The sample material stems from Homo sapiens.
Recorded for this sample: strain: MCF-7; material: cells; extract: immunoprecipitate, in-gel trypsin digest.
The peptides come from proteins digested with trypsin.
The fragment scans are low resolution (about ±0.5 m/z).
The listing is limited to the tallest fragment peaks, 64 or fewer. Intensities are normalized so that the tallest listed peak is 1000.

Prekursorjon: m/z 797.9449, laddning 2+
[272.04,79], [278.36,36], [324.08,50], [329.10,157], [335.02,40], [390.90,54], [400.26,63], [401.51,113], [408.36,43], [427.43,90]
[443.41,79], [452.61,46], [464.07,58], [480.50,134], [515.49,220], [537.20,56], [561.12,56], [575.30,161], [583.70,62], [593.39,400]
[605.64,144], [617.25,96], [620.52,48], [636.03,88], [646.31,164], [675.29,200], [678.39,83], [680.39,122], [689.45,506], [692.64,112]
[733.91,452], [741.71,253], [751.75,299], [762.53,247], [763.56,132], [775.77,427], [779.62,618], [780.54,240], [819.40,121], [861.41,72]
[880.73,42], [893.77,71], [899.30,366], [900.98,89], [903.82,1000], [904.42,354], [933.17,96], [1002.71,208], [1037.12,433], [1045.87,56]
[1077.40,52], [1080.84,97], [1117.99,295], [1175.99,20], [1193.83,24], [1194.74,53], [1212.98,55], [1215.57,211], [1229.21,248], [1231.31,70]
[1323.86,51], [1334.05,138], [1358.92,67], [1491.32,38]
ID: LSYNDVQLFLAIAK
Chance of being right: 0.99
PTMs: none
Molecular formula: C75H119N17O21
Calculated mass: 1593.8766 Da
Precursor mass error: -0.9 ppm
Bonds covered: 7 of 13
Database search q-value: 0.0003
Protein's organism: Homo sapiens
Order not shown by the fragments: S2-N4, L8-F9, A11-K14
Identified fragments:
903.82 y8
775.77 y7
593.39 b5
1117.99 y10
741.71 y13^2
515.49 y5
1002.71 y9
675.29 b6-17
575.30 b5-18
692.64 b6
1080.84 b9
452.61 y8^2
1193.83 b10
1175.99 b10-18